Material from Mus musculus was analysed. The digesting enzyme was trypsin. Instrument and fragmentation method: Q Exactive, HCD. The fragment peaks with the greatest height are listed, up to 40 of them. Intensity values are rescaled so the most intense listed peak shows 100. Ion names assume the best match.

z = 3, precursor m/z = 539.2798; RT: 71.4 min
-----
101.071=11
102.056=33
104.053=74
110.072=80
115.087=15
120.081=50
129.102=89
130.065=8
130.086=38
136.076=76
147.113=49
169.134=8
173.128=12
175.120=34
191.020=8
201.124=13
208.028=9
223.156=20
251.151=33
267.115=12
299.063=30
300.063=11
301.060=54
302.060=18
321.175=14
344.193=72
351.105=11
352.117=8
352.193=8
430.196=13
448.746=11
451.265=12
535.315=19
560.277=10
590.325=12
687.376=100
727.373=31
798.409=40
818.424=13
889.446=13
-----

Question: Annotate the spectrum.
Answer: imm E (102.056), imm M (104.053), imm H (110.072), imm F (120.081), internal-TV-CO (173.128), y1 (175.120), internal-TV (201.124), a2 (223.156), b2 (251.151), y6^2+ (344.193), b3 (352.193), b4 (451.265), y5 (590.325), y6 (687.376), b6 (727.373), b7 (798.409), y7 (818.424), y8 (889.446)

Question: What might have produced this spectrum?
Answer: HLTVFEAMPTKADR, near certain

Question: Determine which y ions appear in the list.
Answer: y1, y5, y6, y7 and y8.